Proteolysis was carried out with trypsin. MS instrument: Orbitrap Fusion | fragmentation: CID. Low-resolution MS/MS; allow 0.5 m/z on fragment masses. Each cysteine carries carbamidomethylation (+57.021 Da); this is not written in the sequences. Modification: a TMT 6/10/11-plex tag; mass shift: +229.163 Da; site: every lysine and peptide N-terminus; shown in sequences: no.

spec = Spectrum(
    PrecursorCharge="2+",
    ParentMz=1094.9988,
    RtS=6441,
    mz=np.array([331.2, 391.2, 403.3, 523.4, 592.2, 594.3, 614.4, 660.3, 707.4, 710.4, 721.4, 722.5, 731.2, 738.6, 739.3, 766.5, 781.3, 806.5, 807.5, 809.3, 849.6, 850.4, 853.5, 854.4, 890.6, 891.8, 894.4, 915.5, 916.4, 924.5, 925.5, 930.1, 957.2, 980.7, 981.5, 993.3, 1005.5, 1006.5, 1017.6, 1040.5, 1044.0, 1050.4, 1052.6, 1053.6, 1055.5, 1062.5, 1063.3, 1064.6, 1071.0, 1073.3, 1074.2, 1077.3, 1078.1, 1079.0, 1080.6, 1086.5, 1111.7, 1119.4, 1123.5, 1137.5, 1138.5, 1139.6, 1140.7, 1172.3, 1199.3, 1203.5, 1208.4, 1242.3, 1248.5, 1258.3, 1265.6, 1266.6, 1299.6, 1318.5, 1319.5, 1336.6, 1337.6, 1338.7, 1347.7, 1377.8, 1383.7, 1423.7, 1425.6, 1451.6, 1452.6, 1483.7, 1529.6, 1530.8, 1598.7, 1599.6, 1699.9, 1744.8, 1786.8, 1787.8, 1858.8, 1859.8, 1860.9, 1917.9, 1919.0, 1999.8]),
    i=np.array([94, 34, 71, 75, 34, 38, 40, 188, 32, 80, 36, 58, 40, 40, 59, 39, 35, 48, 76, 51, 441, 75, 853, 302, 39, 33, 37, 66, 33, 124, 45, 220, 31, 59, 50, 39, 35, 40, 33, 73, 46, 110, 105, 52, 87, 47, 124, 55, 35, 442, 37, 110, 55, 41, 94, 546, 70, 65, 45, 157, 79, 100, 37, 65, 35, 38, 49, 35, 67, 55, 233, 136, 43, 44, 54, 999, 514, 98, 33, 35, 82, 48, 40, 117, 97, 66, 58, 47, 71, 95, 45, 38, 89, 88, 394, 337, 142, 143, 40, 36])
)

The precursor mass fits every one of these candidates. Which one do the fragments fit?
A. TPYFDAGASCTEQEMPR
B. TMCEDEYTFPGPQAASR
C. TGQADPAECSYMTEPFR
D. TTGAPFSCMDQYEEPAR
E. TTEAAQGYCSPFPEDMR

Final answer: A, TPYFDAGASCTEQEMPR. A count of matched b and y ions gives 23 for A, 3 for B, 5 for C, 8 for D and 5 for E.

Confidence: 99%
Peaks accounted for:
| m/z | ion |
|---|---|
| 331.2 | b1 |
| 403.3 | y3 |
| 660.3 | y5 |
| 710.4 | a4 |
| 853.5 | b5 |
| 854.4 | b5 isotope |
| 924.5 | b6 |
| 925.5 | b6 isotope |
| 930.1 | y16^2+ |
| 981.5 | b7 |
| 1050.4 | y8 |
| 1052.6 | b8 |
| 1053.6 | b8 isotope |
| 1111.7 | a9 |
| 1119.4 | y9-18 |
| 1137.5 | y9 |
| 1138.5 | y9 isotope |
| 1139.6 | b9 |
| 1140.7 | b9 isotope |
| 1248.5 | y11-17 |
| 1265.6 | y11 |
| 1266.6 | y11 isotope |
| 1299.6 | b10 |
| 1318.5 | y12-18 |
| 1336.6 | y12 |
| 1337.6 | y12 isotope |
| 1451.6 | y13 |
| 1452.6 | y13 isotope |
| 1529.6 | b12 |
| 1530.8 | b12 isotope |
| 1598.7 | y14 |
| 1744.8 | y15-17 |
| 1786.8 | b14 |
| 1787.8 | b14 isotope |
| 1858.8 | y16 |
| 1859.8 | y16 isotope |
| 1917.9 | b15 |
| 1919.0 | b15 isotope |